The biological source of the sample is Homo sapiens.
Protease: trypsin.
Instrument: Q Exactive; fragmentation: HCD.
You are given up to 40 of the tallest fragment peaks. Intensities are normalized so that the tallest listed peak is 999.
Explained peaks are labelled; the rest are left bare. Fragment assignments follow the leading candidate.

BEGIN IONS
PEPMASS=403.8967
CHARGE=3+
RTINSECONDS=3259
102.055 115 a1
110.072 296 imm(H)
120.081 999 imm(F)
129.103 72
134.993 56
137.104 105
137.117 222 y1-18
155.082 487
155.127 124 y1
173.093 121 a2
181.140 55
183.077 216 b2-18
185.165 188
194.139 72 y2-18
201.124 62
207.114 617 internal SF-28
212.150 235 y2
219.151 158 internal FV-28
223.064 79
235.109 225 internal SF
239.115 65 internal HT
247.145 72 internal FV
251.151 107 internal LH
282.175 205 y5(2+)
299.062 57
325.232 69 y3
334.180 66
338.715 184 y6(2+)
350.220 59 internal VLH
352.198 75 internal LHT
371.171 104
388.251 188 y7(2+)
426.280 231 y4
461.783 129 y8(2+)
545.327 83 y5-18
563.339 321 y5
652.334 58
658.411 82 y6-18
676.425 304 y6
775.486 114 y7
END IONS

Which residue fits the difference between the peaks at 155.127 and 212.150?
Observed difference: 57.023. Matching residue: glycine (G). Residue mass: 57.021.

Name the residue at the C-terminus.
Lysine, K.

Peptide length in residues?
11 residues.

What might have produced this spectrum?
{"EASFVLHTIGK[Label:13C(6)15N(2)]": 0.99}

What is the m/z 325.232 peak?
m/z 325.232 corresponds to y3, i.e. the last 3 residues (IGK), charge 1+.

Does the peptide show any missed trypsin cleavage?
No missed sites.

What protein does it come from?
Ribosomal protein S6 kinase alpha-1 (RPS6KA1, Q15418), residues 511 to 521.